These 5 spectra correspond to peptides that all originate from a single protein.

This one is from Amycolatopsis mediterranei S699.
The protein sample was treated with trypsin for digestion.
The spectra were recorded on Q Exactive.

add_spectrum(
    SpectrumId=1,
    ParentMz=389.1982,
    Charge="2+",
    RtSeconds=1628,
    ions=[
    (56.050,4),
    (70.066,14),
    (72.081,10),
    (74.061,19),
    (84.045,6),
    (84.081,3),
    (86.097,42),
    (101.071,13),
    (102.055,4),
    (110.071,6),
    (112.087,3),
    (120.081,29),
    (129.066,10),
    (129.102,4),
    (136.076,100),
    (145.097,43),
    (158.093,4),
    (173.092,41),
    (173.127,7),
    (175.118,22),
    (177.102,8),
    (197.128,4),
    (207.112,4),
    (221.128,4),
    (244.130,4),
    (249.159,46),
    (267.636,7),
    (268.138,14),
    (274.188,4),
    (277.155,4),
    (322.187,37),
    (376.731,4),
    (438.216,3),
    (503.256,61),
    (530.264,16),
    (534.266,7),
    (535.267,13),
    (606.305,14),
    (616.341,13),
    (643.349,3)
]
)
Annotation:
* 175.118 = y1 +R
* 322.187 = y2 +F
* 534.266 = y4 +PD
* 267.636 = y4++
* 173.092 = b2 +TA
* 244.130 = b3 +A
* 158.093 = y1-NH3
* 74.061 = a1
* 145.097 = a2
* 70.066 = immonium P
* 112.087 = immonium R-NH3
* 120.081 = immonium F
Ranked matches:
  TAAPDFR (confidence 98%)

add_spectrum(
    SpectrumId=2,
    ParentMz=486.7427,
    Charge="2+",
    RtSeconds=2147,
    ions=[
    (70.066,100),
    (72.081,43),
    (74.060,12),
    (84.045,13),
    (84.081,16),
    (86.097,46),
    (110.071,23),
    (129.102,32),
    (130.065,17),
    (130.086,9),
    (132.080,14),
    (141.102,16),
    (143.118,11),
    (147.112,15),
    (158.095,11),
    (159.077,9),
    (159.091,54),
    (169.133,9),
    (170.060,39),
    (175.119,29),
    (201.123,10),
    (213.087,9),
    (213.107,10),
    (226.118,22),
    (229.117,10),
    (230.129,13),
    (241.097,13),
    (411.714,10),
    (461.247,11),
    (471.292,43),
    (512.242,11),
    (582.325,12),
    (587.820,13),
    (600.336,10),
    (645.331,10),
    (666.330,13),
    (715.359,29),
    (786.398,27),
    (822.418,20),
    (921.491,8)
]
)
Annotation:
* 147.112 = y1 +K
* 471.292 = y4 +PQV
* 600.336 = y5 +E
* 715.359 = y6 +D
* 786.398 = y7 +A
* 129.102 = y1-H2O
* 130.086 = y1-NH3
* 582.325 = y5-H2O
* 230.129 = a2
* 226.118 = internal-PQ
* 70.066 = immonium P
* 72.081 = immonium V
* 84.045 = immonium E-H2O
* 84.081 = immonium K-NH3
* 159.091 = immonium W
Ranked matches:
  WADEPQVK (confidence 99%)

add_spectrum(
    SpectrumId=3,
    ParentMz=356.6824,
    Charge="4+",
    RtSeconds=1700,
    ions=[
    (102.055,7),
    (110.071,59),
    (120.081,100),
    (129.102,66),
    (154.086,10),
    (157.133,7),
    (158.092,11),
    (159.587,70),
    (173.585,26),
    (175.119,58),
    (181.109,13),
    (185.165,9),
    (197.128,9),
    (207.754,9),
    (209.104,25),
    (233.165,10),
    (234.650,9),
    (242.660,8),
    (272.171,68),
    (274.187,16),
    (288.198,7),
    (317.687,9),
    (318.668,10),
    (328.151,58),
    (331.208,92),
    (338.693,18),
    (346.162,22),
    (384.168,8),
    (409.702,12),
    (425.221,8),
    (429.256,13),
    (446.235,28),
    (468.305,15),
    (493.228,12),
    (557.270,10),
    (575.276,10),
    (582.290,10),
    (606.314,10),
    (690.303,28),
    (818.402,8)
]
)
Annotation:
* 175.119 = y1 +R
* 274.187 = y2 +V
* 331.208 = y3 +G
* 446.235 = y4 +D
* 575.276 = y5 +E
* 690.303 = y6 +D
* 818.402 = y7 +K
* 409.702 = y7++
* 209.104 = b2 +HA
* 346.162 = b3 +H
* 173.585 = b3++
* 493.228 = b4 +F
* 606.314 = b5 +L
* 425.221 = b7++ +KD
* 158.092 = y1-NH3
* 557.270 = y5-H2O
* 328.151 = b3-H2O
* 181.109 = a2
* 102.055 = immonium E
* 110.071 = immonium H
* 120.081 = immonium F
Ranked matches:
  HAHFLKDEDGVR (confidence 99%)

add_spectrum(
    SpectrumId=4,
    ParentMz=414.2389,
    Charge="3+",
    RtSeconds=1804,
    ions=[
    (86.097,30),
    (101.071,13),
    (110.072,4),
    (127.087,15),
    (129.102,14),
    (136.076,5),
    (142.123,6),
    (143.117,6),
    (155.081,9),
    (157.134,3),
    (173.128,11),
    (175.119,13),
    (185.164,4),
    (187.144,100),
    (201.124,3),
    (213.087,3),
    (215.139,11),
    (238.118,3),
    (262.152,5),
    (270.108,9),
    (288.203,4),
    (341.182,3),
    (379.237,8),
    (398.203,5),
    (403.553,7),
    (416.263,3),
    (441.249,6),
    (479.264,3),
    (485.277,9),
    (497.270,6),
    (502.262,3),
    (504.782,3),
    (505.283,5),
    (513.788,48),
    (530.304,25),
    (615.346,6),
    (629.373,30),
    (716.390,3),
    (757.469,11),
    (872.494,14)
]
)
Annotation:
* 175.119 = y1 +R
* 288.203 = y2 +L
* 416.263 = y3 +Q
* 530.304 = y4 +N
* 629.373 = y5 +V
* 757.469 = y6 +K
* 379.237 = y6++
* 872.494 = y7 +D
* 485.277 = y8++ +P
* 513.788 = y9++ +G
* 215.139 = b2 +TI
* 504.782 = y9-H2O++
* 187.144 = a2
* 127.087 = internal-GP-CO
* 155.081 = internal-GP
* 213.087 = internal-PD
* 270.108 = internal-GPD
* 341.182 = internal-PDK
* 398.203 = internal-GPDK
* 86.097 = immonium L/I
* 101.071 = immonium Q
Ranked matches:
  TIGPDKVNQLR (confidence 99%)

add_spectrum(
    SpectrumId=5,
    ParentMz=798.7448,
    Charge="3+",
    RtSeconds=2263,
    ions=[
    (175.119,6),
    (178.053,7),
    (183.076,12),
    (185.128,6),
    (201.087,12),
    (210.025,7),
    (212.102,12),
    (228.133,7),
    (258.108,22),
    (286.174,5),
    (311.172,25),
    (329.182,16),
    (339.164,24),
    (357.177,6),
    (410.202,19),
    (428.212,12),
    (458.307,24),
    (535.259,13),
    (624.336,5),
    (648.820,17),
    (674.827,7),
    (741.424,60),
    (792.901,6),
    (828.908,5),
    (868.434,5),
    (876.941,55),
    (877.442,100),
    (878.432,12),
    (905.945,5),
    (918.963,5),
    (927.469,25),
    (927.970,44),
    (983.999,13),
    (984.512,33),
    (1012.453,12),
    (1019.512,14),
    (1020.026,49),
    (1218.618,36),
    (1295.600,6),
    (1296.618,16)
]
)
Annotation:
* 175.119 = y1 +R
* 458.307 = y4 +AVI
* 741.424 = y7 +PAD
* 984.512 = y10 +GAD
* 1218.618 = y12 +PH
* 792.901 = y16++
* 876.941 = y18++ +PA
* 927.469 = y19++ +T
* 983.999 = y20++ +L
* 1019.512 = y21++ +A
* 201.087 = b2 +EA
* 258.108 = b3 +G
* 357.177 = b4 +V
* 428.212 = b5 +A
* 868.434 = y18-NH3++
* 918.963 = y19-NH3++
* 183.076 = b2-H2O
* 339.164 = b4-H2O
* 410.202 = b5-H2O
* 624.336 = b7-H2O
* 329.182 = a4
* 185.128 = internal-AL
* 228.133 = internal-AGV
* 286.174 = internal-ALT
* 535.259 = internal-PAGATH
* 877.442 = y18++ 13C
* 927.970 = y19++ 13C
Ranked matches:
  EAGVALTPAGATHPHGADPADAVIR (confidence 99%)

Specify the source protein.
Aminotransferase (RAM_12395, A0A9R0NUL8).

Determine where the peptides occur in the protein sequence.
WADEPQVK (117-124), TAAPDFR (201-207), TIGPDKVNQLR (279-289), HAHFLKDEDGVR (290-301), EAGVALTPAGATHPHGADPADAVIR (359-383).

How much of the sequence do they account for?
63 out of 413 residues (15%).